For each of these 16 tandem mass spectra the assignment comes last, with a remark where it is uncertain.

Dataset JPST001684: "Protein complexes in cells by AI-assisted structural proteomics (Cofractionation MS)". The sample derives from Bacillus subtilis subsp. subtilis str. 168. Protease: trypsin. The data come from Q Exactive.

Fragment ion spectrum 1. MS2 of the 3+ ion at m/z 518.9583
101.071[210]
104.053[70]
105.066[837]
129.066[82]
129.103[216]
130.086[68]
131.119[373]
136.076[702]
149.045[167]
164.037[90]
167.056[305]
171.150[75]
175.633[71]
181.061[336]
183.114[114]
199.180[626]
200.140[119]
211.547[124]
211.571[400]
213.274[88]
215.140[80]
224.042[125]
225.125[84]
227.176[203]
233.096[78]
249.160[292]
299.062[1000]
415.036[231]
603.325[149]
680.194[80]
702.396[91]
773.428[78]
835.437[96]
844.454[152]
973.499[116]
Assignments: 101.071 immonium Q | 129.103 y1-H2O | 130.086 y1-NH3 | 225.125 b2-NH3 | 603.325 y5 | 702.396 y6 | 773.428 y7 | 844.454 y8 | 973.499 y9
Possible identities:
1) LQQVIEAAVQN[+0.9840]GRK: 0.75
2) LQQVIEAAVQ[+0.9840]NGRK: 0.15
The peaks do not settle the modification site.

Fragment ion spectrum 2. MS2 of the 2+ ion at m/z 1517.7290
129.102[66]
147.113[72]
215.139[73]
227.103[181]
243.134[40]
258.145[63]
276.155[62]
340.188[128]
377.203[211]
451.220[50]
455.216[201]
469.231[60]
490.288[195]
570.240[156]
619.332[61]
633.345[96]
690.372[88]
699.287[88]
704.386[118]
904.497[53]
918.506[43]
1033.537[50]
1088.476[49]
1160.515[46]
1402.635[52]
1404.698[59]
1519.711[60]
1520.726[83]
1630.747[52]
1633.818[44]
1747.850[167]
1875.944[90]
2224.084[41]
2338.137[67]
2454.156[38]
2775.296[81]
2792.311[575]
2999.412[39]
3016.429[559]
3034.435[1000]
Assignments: 129.102 y1-H2O | 147.113 y1 | 215.139 a2 | 227.103 int(PE) | 243.134 b2 | 258.145 y2-H2O | 276.155 y2 | 340.188 b3 | 377.203 y3 | 451.220 b4-H2O | 455.216 int(PELD) | 469.231 b4 | 490.288 y4 | 570.240 int(PELDD) | 619.332 y5 | 690.372 y6 | 699.287 int(PELDDE) | 904.497 y8 | 1033.537 y9 | 1088.476 b9 | 1402.635 b12 | 1404.698 y12 | 1630.747 b14 | 1747.850 y15 | 1875.944 y16 | 2338.137 y20 | 2775.296 y24-NH3 | 2792.311 y24 | 3034.435 precursor
Possible identities:
1) ELPELDDEFAKDIDEE[+14.0157]VETLAELTEK: 0.40
2) ELPELDDEFAKDIDE[+14.0157]EVETLAELTEK: 0.40
3) none of these: 0.20
The peaks do not settle the modification site.

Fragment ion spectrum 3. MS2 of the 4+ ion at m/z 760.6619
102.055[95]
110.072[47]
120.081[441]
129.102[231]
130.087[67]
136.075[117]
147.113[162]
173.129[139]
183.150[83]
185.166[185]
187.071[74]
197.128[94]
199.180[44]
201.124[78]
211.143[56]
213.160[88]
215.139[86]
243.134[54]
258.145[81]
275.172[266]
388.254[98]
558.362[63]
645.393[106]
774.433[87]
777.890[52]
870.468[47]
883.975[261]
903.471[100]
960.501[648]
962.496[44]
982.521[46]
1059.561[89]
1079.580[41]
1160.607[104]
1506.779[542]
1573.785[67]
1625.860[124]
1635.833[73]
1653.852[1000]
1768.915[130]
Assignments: 102.055 immonium E | 110.072 immonium H | 120.081 immonium F | 129.102 y1-H2O | 130.087 y1-NH3 | 147.113 y1 | 185.166 a2 | 187.071 int(GE) | 197.128 int(TI-H2O) | 201.124 y2-NH3 | 213.160 b2 | 215.139 int(TI) | 243.134 int(IE) | 258.145 y3-NH3 | 275.172 y3 | 388.254 y4 | 558.362 y6 | 645.393 y7 | 774.433 y8 | 883.975 b15++ | 903.471 y9 | 960.501 y10 | 982.521 b17-NH3++ | 1059.561 y11 | 1160.607 y12 | 1506.779 b13 | 1625.860 a14 | 1635.833 b14-H2O | 1653.852 b14
Possible identities:
1) VLKEENIEHGTIE[+14.0157]FIITVGEESGLIGAK: 0.20
2) VLKEENIE[+14.0157]HGTIEFIITVGEESGLIGAK: 0.20
3) VLKE[+14.0157]ENIEHGTIEFIITVGEESGLIGAK: 0.20
4) VLKEE[+14.0157]NIEHGTIEFIITVGEESGLIGAK: 0.20
5) none of these: 0.20
The peaks do not settle the modification site.

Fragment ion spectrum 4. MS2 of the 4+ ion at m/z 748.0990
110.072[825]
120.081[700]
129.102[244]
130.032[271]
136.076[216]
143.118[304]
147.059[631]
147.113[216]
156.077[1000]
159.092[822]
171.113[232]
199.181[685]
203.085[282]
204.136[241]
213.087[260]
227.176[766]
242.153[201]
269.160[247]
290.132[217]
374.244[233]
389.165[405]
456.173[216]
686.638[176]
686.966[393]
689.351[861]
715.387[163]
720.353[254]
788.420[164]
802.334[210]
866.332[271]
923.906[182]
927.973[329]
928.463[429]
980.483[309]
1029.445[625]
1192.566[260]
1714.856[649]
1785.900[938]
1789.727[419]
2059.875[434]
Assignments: 110.072 immonium H | 120.081 immonium F | 156.077 y1 | 159.092 immonium W | 199.181 a2 | 227.176 b2 | 269.160 y2 | 374.244 b3 | 389.165 int(AWM) | 456.173 int(PDQD) | 686.638 y17+++ | 686.966 y17+++ isotope | 1029.445 y17++ | 1192.566 y9
Possible identities:
1) ILFAWMAVPDQDEGSHPTIDC[+71.0371]HWIH: 0.90

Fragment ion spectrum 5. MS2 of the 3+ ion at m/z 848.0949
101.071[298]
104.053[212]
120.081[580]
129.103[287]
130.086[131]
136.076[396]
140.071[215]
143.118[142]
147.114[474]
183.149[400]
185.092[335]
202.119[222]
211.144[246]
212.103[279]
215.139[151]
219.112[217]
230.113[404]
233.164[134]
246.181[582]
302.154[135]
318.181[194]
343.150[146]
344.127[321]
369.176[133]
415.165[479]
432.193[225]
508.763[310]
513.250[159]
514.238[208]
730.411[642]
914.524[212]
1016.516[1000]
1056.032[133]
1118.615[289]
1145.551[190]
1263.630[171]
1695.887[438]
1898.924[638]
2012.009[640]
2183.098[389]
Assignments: 101.071 a1 | 104.053 immonium M | 120.081 immonium F | 129.103 y1-H2O | 130.086 y1-NH3 | 147.114 y1 | 183.149 int(PL-CO) | 202.119 a2 | 211.144 int(PL) | 212.103 b2-H2O | 219.112 int(FA) | 230.113 b2 | 246.181 y2 | 302.154 int(MAV) | 318.181 int(LGF) | 343.150 b3-H2O | 344.127 b3-NH3 | 415.165 b4-NH3 | 432.193 b4 | 513.250 b5-H2O | 514.238 b5-NH3 | 730.411 y7 | 914.524 y9 | 1056.032 y20++ | 1118.615 y11 | 1898.924 y18 | 2012.009 y19
Possible identities:
1) QTMAVISDMSQPLGFAIGNALEVK and a sodium ion in place of a proton (+21.982 Da), position not fixed by the fragments: 0.40
2) none of these: 0.60

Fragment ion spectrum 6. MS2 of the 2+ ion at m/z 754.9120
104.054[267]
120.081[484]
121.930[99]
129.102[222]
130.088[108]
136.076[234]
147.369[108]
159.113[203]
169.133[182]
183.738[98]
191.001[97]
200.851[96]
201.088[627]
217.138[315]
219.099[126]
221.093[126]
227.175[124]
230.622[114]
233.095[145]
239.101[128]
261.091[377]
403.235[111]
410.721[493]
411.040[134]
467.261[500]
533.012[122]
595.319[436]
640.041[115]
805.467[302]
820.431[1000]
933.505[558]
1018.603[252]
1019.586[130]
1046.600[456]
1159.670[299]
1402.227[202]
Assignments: 104.054 immonium M | 201.088 y2-H2O | 219.099 y2 | 227.175 int(LL) | 233.095 int(ME-CO) | 261.091 int(ME) | 410.721 b7++ | 467.261 b8++ | 595.319 b5 | 820.431 b7 | 933.505 b8 | 1018.603 a9 | 1046.600 b9 | 1159.670 b10
Possible identities:
1) RLLN[-17.0265]DPQLILMEA: 0.70
2) none of these: 0.30

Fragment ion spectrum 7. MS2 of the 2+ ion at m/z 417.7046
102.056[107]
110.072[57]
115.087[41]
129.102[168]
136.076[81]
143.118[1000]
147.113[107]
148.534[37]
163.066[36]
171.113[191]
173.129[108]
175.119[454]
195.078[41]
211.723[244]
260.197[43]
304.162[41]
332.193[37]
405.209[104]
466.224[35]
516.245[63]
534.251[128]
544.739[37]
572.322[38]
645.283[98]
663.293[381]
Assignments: 102.056 immonium E | 143.118 a2 | 171.113 b2 | 175.119 y1 | 304.162 y2 | 405.209 y3 | 516.245 y4-H2O | 534.251 y4 | 645.283 y5-H2O | 663.293 y5
Possible identities:
1) GLEETER at M+1: 0.99

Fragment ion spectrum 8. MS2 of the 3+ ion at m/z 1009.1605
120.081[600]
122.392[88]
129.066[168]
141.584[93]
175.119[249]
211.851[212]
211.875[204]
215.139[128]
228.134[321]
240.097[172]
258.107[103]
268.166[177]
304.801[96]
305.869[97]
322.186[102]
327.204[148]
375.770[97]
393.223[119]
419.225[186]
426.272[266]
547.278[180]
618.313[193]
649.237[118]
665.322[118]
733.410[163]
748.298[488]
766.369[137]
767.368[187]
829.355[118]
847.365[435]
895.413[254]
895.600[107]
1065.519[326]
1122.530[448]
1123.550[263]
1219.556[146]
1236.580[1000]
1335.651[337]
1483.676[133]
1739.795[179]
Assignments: 120.081 immonium F | 175.119 y1 | 228.134 int(VQ) | 240.097 int(EQ-H2O) | 258.107 int(EQ) | 322.186 y2 | 327.204 int(VVQ) | 393.223 y3 | 426.272 int(VVVQ) | 665.322 y5 | 748.298 b7 | 766.369 y6 | 829.355 b8-H2O | 847.365 b8 | 895.413 y7 | 1065.519 y9 | 1122.530 y10 | 1219.556 y11-NH3 | 1236.580 y11 | 1335.651 y12
Possible identities:
1) SDTDTEVVVQVIEQFVNGGLETE[+14.0157]EAFR: 0.45
2) SDTDTEVVVQVIEQFVNGGLETEE[+14.0157]AFR: 0.45
The peaks do not settle the modification site.

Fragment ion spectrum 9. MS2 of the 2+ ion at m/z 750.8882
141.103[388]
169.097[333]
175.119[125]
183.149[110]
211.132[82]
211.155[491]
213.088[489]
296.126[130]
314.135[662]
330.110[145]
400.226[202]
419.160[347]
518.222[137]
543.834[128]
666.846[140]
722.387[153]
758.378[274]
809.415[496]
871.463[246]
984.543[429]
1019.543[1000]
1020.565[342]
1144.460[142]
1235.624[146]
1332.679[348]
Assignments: 141.103 a2 | 169.097 b2 | 175.119 y1 | 213.088 int(PD) | 296.126 int(PDT-H2O) | 314.135 int(PDT) | 666.846 y12++ | 722.387 y6 | 809.415 y7 | 1019.543 y9 | 1235.624 y11 | 1332.679 y12
Possible identities:
1) PAPDTPLSAYELAR: 0.90

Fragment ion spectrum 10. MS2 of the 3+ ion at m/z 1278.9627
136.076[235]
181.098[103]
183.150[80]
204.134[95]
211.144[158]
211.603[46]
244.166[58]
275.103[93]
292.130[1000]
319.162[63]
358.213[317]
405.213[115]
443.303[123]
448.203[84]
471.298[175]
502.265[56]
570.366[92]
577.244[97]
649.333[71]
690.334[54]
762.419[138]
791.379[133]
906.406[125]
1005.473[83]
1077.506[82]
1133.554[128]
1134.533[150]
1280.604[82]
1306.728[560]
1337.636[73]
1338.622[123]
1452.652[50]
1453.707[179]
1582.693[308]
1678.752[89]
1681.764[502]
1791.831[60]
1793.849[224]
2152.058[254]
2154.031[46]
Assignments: 244.166 y2 | 1306.728 y12 | 1678.752 b15 | 1791.831 b16
Possible identities:
1) DTTTGDTLC[+71.0371]DEKDLVILESMEFPEPVIDVAIEPK at M+1: 0.60
2) none of these: 0.40

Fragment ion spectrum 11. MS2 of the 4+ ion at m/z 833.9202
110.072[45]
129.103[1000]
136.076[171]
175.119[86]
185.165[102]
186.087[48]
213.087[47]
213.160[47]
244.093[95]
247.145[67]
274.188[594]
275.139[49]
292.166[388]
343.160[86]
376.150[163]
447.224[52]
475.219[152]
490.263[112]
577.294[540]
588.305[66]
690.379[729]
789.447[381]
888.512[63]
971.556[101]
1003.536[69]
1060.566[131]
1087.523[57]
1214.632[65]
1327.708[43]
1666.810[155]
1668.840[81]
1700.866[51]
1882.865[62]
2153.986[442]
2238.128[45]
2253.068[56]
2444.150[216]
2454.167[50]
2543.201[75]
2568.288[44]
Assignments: 110.072 immonium H | 136.076 immonium Y | 175.119 y1 | 185.165 int(VI-CO) | 186.087 int(AGG) | 213.087 int(PD) | 213.160 int(VI) | 274.188 y2 | 275.139 b2-NH3 | 292.166 b2 | 376.150 int(PDY) | 475.219 int(PDYV) | 490.263 y4 | 577.294 y5 | 588.305 int(PDYVI) | 690.379 y6 | 789.447 y7 | 888.512 y8 | 1003.536 y9 | 1060.566 y10 | 1087.523 b20++ | 2238.128 y22
Possible identities:
1) YKPDYVIN[+0.9840]TGSAGGFHHTLNVGDVVISTDVR: 0.40
2) YKPDYVINTGSAGGFHHTLN[+0.9840]VGDVVISTDVR: 0.30
3) YKPDYVINTGSAGGFHHTLNVGDVVISTDVR at M+1: 0.05
4) none of these: 0.25

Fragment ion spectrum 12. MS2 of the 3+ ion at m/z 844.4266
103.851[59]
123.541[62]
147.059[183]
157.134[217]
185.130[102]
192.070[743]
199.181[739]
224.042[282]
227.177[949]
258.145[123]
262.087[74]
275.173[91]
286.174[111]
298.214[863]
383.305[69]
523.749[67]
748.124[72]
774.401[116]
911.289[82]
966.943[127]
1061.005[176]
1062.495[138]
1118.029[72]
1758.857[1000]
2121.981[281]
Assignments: 157.134 int(LA-CO) | 185.130 int(LA) | 199.181 a2 | 227.177 b2 | 258.145 y2-NH3 | 262.087 int(SC[+71.0371]) | 275.173 y2 | 298.214 b3 | 774.401 y7 | 1061.005 y19++ | 1758.857 y16
Possible identities:
1) LLAITSC[+71.0371]PNGIAHTYMAAEN[+0.9840]LQK: 0.60
2) LLAITSC[+71.0371]PN[+0.9840]GIAHTYMAAENLQK: 0.20
3) none of these: 0.20
The peaks do not settle the modification site.

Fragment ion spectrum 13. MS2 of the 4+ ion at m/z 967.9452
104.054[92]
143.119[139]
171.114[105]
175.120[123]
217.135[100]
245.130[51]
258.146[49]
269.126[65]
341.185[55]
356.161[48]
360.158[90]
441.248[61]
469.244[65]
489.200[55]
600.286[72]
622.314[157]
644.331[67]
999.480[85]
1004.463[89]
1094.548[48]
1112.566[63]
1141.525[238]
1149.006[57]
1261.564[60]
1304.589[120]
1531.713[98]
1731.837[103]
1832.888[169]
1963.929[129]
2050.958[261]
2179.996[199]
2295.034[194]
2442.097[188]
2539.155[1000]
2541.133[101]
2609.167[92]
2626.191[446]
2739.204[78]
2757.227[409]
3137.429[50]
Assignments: 104.054 immonium M | 143.119 a2 | 171.114 b2 | 175.120 y1 | 217.135 int(PF-CO) | 245.130 int(PF) | 258.146 b3 | 269.126 int(PNG) | 341.185 b4-H2O | 356.161 int(SPNG) | 360.158 int(PFD) | 489.200 int(PFDE) | 600.286 int(PNGIMS) | 622.314 y4 | 644.331 b7 | 999.480 b11 | 1004.463 y8 | 1094.548 b12-H2O | 1112.566 b12 | 1141.525 y9 | 1261.564 y21-NH3++ | 1304.589 y10 | 1531.713 y12 | 1731.837 y14 | 1832.888 y15 | 1963.929 y16 | 2050.958 y17 | 2179.996 y18 | 2295.034 y19 | 2442.097 y20 | 2539.155 y21 | 2609.167 y22-NH3 | 2626.191 y22 | 2739.204 y23-H2O | 2757.227 y23
Possible identities:
1) GLSTADVSPNGIMSPFDESMTSLNLYHD[-18.0106]GIDFYHR: 0.45
2) GLSTADVSPNGIMSPFDESMTSLNLYHDGID[-18.0106]FYHR: 0.45
3) none of these: 0.10
The peaks do not settle the modification site.

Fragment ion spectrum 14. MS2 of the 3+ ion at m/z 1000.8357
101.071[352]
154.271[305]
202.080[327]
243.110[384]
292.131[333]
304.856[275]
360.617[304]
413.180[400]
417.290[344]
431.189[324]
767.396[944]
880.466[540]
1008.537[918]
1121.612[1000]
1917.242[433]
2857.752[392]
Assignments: 101.071 immonium Q | 202.080 b2 | 243.110 int(NQ) | 413.180 b4-H2O | 431.189 b4 | 767.396 y6 | 880.466 y7 | 1008.537 y8 | 1121.612 y9
Possible identities:
1) SNQTVYQFIAENQNELLQLW[+3.9949]TDTLK: 0.35
2) none of these: 0.65

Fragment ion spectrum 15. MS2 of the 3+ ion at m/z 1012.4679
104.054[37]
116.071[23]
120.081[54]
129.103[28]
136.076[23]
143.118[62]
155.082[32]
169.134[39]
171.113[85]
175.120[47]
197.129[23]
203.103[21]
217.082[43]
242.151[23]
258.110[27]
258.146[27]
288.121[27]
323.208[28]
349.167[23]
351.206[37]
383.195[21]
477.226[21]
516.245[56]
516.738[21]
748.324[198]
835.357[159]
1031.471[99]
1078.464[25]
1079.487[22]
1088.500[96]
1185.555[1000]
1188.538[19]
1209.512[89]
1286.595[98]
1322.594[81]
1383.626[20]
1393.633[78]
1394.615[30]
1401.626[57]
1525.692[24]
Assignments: 104.054 immonium M | 120.081 immonium F | 143.118 a2 | 155.082 int(PG) | 169.134 int(PV-CO) | 171.113 b2 | 175.120 y1 | 197.129 int(PV) | 217.082 int(DT) | 242.151 int(AVA) | 258.110 int(AAD) | 258.146 b3 | 288.121 int(SE[+14.0157]G) | 349.167 y2 | 351.206 int(PGPV) | 383.195 b4-H2O | 477.226 y4 | 516.245 y9++ | 748.324 y6 | 835.357 y7 | 1031.471 y9 | 1078.464 b10 | 1088.500 y10 | 1185.555 y11 | 1209.512 b11 | 1286.595 y12 | 1322.594 b12 | 1383.626 y13-H2O | 1393.633 b13 | 1401.626 y13 | 1525.692 y15-H2O
Possible identities:
1) AVSE[+14.0157]GDTEFQMLAVAADTPGPVSPC[+71.0371]GAC[+71.0371]R: 0.30
2) none of these: 0.70

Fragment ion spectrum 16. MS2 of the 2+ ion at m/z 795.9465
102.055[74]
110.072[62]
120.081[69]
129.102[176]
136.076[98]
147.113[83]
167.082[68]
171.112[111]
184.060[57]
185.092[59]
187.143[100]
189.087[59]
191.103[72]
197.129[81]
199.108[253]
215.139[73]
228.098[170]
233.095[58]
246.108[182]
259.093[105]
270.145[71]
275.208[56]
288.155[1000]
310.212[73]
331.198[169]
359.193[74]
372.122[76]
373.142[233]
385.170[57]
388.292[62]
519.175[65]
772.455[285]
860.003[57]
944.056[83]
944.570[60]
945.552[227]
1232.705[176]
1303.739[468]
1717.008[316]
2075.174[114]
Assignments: 110.072 immonium H | 171.112 int(GL) | 189.087 b2 | 191.103 y2 | 199.108 int(PT) | 228.098 b3-H2O | 246.108 b3 | 270.145 y3-H2O | 288.155 y3 | 310.212 int(PLV) | 331.198 a4 | 359.193 b4 | 1232.705 y13 | 1303.739 b14
Possible identities:
1) STGLPLVLHGGTGIPTA: 0.90